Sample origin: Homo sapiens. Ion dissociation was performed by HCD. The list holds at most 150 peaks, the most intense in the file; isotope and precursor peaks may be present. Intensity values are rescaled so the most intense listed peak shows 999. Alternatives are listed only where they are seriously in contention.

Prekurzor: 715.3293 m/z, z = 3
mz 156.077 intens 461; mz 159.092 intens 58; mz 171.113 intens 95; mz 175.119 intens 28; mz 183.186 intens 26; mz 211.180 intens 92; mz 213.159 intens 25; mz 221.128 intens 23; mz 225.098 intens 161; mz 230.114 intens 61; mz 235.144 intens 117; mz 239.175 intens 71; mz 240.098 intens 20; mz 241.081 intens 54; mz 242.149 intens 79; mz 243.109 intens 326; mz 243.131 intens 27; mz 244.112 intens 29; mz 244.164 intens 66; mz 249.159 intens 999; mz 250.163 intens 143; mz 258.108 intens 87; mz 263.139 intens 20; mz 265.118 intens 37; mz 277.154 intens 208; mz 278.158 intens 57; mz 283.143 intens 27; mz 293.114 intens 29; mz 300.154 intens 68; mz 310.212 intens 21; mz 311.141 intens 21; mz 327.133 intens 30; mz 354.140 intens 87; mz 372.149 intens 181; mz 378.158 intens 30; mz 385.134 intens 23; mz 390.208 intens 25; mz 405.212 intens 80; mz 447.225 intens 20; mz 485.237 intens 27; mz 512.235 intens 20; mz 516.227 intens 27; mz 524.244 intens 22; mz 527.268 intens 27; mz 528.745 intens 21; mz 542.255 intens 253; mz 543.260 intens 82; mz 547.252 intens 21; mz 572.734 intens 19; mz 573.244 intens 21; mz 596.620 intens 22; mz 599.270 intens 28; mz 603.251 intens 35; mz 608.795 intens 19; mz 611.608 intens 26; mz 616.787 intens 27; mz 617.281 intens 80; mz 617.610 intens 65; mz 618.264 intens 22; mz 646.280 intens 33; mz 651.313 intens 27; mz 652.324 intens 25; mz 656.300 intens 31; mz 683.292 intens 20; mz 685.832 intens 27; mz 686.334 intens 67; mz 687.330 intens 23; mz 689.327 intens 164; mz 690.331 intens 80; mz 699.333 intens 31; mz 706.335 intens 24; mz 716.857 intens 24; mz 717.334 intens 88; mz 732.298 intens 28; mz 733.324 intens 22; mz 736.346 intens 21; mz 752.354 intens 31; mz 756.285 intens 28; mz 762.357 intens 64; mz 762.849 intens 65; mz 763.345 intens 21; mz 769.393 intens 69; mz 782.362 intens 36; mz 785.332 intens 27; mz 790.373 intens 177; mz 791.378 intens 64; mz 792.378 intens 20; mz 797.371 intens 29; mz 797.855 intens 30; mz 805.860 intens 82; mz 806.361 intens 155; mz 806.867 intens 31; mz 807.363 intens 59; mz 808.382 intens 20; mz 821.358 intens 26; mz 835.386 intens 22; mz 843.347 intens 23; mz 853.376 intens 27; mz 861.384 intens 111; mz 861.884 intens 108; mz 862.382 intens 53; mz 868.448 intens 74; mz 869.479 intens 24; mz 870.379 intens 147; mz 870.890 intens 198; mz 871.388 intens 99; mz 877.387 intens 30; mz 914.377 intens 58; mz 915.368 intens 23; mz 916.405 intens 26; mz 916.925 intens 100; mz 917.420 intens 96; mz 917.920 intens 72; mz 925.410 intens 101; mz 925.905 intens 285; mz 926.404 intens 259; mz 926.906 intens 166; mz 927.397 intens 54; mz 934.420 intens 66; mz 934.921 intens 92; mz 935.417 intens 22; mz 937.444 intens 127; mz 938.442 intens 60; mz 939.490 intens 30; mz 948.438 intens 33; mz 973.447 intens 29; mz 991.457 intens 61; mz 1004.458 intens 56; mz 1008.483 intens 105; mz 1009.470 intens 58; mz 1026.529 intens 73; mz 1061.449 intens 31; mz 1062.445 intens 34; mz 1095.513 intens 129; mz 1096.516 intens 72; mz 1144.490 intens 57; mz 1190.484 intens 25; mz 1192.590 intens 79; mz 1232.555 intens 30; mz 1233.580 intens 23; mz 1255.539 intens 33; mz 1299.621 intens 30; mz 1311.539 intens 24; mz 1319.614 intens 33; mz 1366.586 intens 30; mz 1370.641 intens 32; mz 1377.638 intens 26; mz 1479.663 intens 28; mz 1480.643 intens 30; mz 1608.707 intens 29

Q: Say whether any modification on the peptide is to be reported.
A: Modifications to report: none.

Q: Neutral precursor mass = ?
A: It comes to 2142.966 Da, via (m/z − 1.00728) × 3.

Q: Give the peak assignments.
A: 156.077 [y1 +H], 243.109 [y2 +S], 372.149 [y3 +E], 485.237 [y4 +I], 542.255 [y5 +G], 689.327 [y6 +F], 790.373 [y7 +T], 937.444 [y8 +F], 1008.483 [y9 +A], 1095.513 [y10 +S], 1232.555 [y11 +H], 616.787 [y11++], 1319.614 [y12 +S], 762.357 [y14++ +GF], 805.860 [y15++ +S], 870.379 [y16++ +E], 934.420 [y17++ +Q], 277.154 [b2 +YL], 405.212 [b3 +Q], 225.098 [y2-H2O], 354.140 [y3-H2O], 524.244 [y5-H2O], 861.384 [y16-H2O++], 925.410 [y17-H2O++], 925.905 [y17-NH3++], 516.227 [b9-H2O++], 821.358 [b15-H2O++], 249.159 [a2], 171.113 [int GI], 230.114 [int QE-CO], 240.098 [int QE-H2O], 242.149 [int LQ], 258.108 [int QE], 300.154 [int GIE], 447.225 [int FGIE], 244.112 [y2 M+1], 250.163 [a2 M+1], 278.158 [b2 M+1], 543.260 [y5 M+1], 690.331 [y6 M+1], 791.378 [y7 M+1], 792.378 [y7 M+2], 806.361 [y15++ M+1], 806.867 [y15++ M+2], 807.363 [y15++ M+3], 861.884 [y16-H2O++ M+1], 862.382 [y16-H2O++ M+2], 926.404 [y17-NH3++ M+1], 926.906 [y17-NH3++ M+2], 934.921 [y17++ M+1], 935.417 [y17++ M+2], 938.442 [y8 M+1], 1096.516 [y10 M+1]

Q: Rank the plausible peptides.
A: YLQESGFSHSAFTFGIESH
Chance of being right: 99%

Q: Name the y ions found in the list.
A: y1, y2, y3, y4, y5, y6, y7, y8, y9, y10, y11, y12, y14, y15, y16 and y17.